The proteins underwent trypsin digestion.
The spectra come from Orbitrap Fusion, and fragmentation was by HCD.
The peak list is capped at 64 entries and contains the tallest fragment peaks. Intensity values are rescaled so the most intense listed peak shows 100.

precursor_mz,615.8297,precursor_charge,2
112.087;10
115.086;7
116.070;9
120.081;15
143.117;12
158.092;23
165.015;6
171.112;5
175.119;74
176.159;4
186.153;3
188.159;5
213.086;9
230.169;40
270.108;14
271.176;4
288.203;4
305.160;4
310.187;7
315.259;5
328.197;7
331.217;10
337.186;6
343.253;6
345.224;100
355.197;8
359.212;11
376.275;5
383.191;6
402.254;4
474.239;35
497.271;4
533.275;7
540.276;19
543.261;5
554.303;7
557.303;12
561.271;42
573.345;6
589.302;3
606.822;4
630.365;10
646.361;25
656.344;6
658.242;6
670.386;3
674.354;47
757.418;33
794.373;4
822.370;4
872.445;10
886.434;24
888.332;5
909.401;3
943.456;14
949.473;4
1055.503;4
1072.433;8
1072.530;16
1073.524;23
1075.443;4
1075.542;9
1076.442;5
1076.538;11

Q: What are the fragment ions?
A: 175.119 [y1], 288.203 [y2], 345.224 [y3], 557.303 [y5], 670.386 [y6], 757.418 [y7], 872.445 [y8], 359.212 [b1], 474.239 [b2], 561.271 [b3], 674.354 [b4], 886.434 [b6], 943.456 [b7], 158.092 [y1-NH3], 271.176 [y2-NH3], 328.197 [y3-NH3], 540.276 [y5-NH3], 543.261 [b3-H2O], 656.344 [b4-H2O], 331.217 [a1], 533.275 [a3], 646.361 [a4], 606.822 [precursor-H2O(2+)], 143.117 [internal GL-CO], 171.112 [internal GL], 213.086 [internal PD], 270.108 [internal PDG], 383.191 [internal LPDG], 112.087 [imm. R-NH3], 230.169 [whole tag]

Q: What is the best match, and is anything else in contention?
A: (+229.16)-EDSLPDGLR (99%)

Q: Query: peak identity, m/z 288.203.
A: The peak at m/z 288.203 belongs to y2, i.e. the last 2 residues (LR), charge 1+.

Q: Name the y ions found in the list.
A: y1, y2, y3, y5, y6, y7 and y8.

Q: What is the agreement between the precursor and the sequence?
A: The expected m/z is 615.8300, making the error -0.5 ppm.